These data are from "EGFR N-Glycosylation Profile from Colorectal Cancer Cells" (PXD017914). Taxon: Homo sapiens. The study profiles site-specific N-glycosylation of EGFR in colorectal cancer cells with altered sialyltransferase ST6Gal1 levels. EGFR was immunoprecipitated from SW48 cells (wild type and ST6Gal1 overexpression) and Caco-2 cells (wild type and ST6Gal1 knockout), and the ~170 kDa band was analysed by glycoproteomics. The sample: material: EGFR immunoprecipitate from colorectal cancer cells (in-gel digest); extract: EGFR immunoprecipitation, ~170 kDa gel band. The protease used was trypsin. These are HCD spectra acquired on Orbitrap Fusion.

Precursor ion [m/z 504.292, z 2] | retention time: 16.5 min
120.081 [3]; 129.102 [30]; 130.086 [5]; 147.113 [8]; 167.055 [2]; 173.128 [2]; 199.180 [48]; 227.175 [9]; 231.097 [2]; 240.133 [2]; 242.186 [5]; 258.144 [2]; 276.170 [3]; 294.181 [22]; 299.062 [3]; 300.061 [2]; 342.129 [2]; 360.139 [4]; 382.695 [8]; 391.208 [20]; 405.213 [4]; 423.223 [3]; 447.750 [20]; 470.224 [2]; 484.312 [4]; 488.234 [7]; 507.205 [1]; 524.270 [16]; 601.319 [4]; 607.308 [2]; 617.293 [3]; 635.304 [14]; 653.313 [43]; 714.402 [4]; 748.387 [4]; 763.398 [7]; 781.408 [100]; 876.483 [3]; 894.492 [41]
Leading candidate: ILKETEFK, 99%
Mods: none
Elemental formula: C47H78N10O14
Backbone bonds with an ion: 7 of 7
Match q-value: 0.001
Protein: Epidermal growth factor receptor (EGFR, P00533)
Species: Homo sapiens
Measured neutral mass: 1006.569 Da
Residues the ladder does not order: none
Identified fragments:
| m/z | ion |
|---|---|
| 147.11 | y1 |
| 294.18 | y2 |
| 423.22 | y3 |
| 524.27 | y4 |
| 653.31 | y5 |
| 781.41 | y6 |
| 391.21 | y6^2 |
| 894.49 | y7 |
| 447.75 | y7^2 |
| 227.18 | b2 |
| 484.31 | b4 |
| 714.40 | b6 |
| 129.10 | y1-H2O |
| 130.09 | y1-NH3 |
| 276.17 | y2-H2O |
| 405.21 | y3-H2O |
| 635.30 | y5-H2O |
| 763.40 | y6-H2O |
| 382.70 | y6-NH3^2 |
| 876.48 | y7-H2O |
| 199.18 | a2 |
| 231.10 | internal ET |
| 240.13 | internal KE-H2O |
| 242.19 | internal LK |
| 258.14 | internal KE |
| 342.13 | internal ETE-H2O |
| 360.14 | internal ETE |
| 488.23 | internal KETE |
| 507.21 | internal ETEF |
| 120.08 | immonium F |